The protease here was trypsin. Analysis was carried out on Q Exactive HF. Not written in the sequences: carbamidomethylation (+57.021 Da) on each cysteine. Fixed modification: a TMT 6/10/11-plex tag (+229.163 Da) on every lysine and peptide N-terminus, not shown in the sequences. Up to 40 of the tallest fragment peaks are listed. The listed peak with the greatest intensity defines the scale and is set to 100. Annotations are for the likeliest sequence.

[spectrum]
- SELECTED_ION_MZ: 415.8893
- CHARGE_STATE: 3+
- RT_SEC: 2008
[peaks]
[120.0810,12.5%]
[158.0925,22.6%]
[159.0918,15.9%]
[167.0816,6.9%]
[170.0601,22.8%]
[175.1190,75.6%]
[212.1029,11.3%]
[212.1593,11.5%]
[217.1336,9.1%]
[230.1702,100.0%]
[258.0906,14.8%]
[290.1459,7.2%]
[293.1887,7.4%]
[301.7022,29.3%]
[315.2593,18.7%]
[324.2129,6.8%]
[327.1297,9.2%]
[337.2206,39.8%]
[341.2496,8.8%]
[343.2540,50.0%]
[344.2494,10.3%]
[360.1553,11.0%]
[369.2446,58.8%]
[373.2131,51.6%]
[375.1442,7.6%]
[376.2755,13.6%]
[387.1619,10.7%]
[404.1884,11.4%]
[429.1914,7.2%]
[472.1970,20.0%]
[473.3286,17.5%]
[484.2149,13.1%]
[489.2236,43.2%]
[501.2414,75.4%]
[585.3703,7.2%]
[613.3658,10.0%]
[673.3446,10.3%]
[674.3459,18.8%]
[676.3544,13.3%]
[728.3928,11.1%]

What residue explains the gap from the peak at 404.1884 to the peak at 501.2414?
That is a gap of 97.0530, so it matches proline (P) (residue mass 97.0528).

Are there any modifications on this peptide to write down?
No reportable modification.

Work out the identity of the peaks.
175.1190 y_1
290.1459 y_2
404.1884 y_3
501.2414 y_4
373.2131 b_4^2+
158.0925 y_1-17
387.1619 y_3-17
484.2149 y_4-17
613.3658 b_3-17
728.3928 b_4-17
327.1297 internal DPN
360.1553 internal PFD
120.0810 imm F
230.1702 cleaved tag

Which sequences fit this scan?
{"RPFDPNDR": "99%"}

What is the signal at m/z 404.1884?
The peak at m/z 404.1884 is the ion y_3, which here means the last 3 residues (NDR), charge 1+.